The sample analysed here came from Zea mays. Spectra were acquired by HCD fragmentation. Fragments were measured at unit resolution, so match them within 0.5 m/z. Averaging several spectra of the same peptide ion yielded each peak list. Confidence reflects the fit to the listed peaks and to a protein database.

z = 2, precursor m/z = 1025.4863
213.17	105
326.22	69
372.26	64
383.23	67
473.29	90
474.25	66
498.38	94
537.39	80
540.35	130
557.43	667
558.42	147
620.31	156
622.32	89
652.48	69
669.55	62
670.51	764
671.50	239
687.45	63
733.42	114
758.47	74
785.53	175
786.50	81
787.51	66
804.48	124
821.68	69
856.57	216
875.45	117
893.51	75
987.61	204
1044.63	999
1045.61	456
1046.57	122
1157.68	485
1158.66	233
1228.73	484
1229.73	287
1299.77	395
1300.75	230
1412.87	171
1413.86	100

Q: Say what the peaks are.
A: 557.43 y5+ | 670.51 y6+ | 785.53 y7+ | 856.57 y8+ | 987.61 y9+ | 1044.63 y10+ | 1157.68 y11+ | 1228.73 y12+ | 1299.77 y13+ | 1412.87 y14+ | 893.51 b8+ | 540.35 y5-NH3+ | 652.48 y6-H2O+ | 213.17 b2-H2O+ | 473.29 b4-H2O+ | 620.31 b5-H2O+ | 733.42 b6-H2O+ | 804.48 b7-H2O+ | 875.45 b8-H2O+ | 558.42 y5+ iso1 | 671.50 y6+ iso1 | 786.50 y7+ iso1 | 1045.61 y10+ iso1 | 1158.66 y11+ iso1 | 1229.73 y12+ iso1 | 1300.75 y13+ iso1 | 1413.86 y14+ iso1

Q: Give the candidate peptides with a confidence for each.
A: ETMEM(ox)LAALGMADLPGVER
Match probability: 0.95
Next best: ETM(ox)EMLAALGMADLPGVER - 0.05
The doubt is over which residue is modified.